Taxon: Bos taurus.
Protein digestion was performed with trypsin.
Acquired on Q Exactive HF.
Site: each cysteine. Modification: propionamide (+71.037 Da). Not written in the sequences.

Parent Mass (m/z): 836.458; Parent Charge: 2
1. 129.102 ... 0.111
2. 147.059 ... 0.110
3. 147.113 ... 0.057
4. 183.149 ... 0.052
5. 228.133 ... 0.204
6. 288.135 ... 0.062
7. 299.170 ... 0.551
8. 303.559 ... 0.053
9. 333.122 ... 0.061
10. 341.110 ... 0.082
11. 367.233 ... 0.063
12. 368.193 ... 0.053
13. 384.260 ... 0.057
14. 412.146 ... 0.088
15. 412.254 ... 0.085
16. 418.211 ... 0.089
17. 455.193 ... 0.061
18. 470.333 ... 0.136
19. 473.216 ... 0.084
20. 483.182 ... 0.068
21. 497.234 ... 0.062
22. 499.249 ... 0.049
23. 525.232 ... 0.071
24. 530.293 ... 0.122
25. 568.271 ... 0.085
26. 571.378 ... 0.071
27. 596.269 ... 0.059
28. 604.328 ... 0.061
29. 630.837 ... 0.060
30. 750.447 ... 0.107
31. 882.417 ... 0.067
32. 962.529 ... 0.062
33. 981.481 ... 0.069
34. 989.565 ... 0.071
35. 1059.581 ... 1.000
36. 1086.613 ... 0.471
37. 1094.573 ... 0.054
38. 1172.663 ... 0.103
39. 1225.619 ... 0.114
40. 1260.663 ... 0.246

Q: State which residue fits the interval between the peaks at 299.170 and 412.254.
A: The peaks are 113.084 apart, matching leucine or isoleucine (L/I) with residue mass 113.084.

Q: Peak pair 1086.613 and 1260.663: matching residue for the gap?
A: The gap is 174.050, which matches cysteine (C) with propionamide, residue mass 174.046.

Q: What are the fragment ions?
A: 129.102 -> y_1-H2O | 147.113 -> y_1 | 228.133 -> b_2 | 299.170 -> b_3 | 384.260 -> a_4 | 412.254 -> b_4 | 470.333 -> y_4 | 473.216 -> internal NAIC | 571.378 -> y_5 | 630.837 -> y_11^2 | 989.565 -> y_9 | 1086.613 -> y_10 | 1260.663 -> y_11

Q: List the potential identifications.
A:
#1 LNAICPGFVDTPILK: high
Likely also present: GAM[Oxidation]GIMLVYDITNEK [z=2] - 333.122 -> b_4 | 604.328 -> y_5 | 882.417 -> y_7 | 981.481 -> y_8 | 1094.573 -> y_9